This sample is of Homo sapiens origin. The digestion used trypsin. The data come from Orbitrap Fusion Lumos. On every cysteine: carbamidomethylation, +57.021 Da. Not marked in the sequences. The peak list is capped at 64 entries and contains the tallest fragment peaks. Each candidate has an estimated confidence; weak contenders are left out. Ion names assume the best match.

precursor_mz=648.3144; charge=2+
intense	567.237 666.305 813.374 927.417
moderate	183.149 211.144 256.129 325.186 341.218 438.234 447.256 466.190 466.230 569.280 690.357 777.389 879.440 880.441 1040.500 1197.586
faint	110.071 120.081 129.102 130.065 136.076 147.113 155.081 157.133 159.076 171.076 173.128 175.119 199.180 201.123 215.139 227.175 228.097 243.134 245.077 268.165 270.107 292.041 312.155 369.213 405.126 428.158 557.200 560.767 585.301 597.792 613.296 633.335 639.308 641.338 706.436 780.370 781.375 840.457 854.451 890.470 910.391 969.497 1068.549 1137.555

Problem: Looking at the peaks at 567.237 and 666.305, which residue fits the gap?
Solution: With a residue mass of 99.068, valine (V) matches the gap of 99.068.

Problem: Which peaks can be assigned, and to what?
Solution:
mz,ion
120.081,imm(F)
155.081,GP internal
159.076,b2
173.128,VT-CO internal
175.119,y1
183.149,PL-CO internal
201.123,VT internal
211.144,PL internal
256.129,b3
268.165,GPL internal
325.186,PLN internal
341.218,a4
369.213,b4
466.190,y3
466.230,b5-NH3
560.767,y9-NH3++
567.237,y4
569.280,y9++
597.792,y10++
613.296,b6-NH3
639.308,precursor-H2O++
666.305,y5
813.374,y6
910.391,y7-NH3
927.417,y7
1040.500,y8
1137.555,y9

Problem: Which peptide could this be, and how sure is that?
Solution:
* TGPLNFVTCMR | 99%